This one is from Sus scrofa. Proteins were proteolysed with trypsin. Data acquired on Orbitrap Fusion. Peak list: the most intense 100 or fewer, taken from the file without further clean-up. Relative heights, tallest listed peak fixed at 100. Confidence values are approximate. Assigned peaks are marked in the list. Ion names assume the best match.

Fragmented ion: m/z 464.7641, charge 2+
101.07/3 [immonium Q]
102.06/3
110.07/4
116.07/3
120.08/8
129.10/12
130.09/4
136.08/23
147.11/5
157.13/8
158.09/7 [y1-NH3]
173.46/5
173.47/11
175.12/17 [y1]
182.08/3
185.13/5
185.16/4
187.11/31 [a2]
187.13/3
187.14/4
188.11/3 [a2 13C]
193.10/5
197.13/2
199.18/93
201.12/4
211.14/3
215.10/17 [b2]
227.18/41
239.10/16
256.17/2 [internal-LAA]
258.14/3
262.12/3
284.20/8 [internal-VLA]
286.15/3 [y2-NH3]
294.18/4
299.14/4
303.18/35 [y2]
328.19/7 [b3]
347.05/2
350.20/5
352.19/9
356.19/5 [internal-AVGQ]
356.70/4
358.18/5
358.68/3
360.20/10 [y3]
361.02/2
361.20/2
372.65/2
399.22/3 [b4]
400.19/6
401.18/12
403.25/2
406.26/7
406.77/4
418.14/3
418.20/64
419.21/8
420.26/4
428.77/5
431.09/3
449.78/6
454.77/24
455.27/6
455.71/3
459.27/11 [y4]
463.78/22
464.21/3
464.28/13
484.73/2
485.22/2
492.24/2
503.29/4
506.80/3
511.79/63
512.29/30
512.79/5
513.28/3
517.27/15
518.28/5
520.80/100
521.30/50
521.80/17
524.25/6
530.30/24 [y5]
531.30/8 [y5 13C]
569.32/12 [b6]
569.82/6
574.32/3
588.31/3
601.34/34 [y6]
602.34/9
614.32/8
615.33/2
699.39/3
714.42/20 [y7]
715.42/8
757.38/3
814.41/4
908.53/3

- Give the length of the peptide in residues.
  The peptide has 9 residues.

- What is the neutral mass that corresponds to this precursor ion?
  That works out to 927.514 Da: (m/z − 1.00728) × 2.

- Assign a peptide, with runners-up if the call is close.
  DVLAAVGQR
How sure: 99%